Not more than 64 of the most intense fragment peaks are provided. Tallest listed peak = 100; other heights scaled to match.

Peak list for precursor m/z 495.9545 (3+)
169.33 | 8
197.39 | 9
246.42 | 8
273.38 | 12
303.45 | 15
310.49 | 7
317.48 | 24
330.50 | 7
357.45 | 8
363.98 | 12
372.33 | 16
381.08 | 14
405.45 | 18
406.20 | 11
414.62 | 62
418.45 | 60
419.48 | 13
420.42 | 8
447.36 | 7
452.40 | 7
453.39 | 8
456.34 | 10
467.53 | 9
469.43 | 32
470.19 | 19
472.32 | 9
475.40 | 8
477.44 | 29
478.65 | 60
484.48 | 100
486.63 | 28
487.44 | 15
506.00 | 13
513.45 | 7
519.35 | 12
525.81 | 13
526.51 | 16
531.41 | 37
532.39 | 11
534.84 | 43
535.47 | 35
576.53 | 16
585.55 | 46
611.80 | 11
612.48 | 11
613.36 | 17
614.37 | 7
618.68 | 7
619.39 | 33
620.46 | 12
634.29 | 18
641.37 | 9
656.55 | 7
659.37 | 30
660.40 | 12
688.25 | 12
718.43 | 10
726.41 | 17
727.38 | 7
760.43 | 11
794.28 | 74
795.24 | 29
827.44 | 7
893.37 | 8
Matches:
1. RVQTQLTQLTAAR (very high)
PTMs: none
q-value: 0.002
Annotated peaks: [(414.62, "b7 2+"), (478.65, "b8 2+"), (418.45, "y4"), (585.55, "b10 2+"), (534.84, "b9 2+"), (531.41, "y5"), (469.43, "b8-H2O 2+"), (659.37, "y6"), (405.45, "b7-H2O 2+"), (613.36, "b5"), (726.41, "b6"), (576.53, "b10-H2O 2+"), (381.08, "y7 2+"), (419.48, "y4 isotope"), (363.98, "b6 2+"), (660.40, "y6 isotope"), (532.39, "y5 isotope"), (760.43, "y7"), (246.42, "y2"), (614.37, "b5 isotope"), (513.45, "y5-H2O"), (727.38, "b6 isotope"), (330.50, "y6 2+"), (827.44, "b7")]

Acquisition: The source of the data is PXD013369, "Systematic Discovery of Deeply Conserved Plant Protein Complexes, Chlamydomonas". Organism: Chlamydomonas reinhardtii. Proteolytic enzyme: trypsin. The data were collected using CID fragmentation. Expect fragment mass errors of up to 0.5 m/z.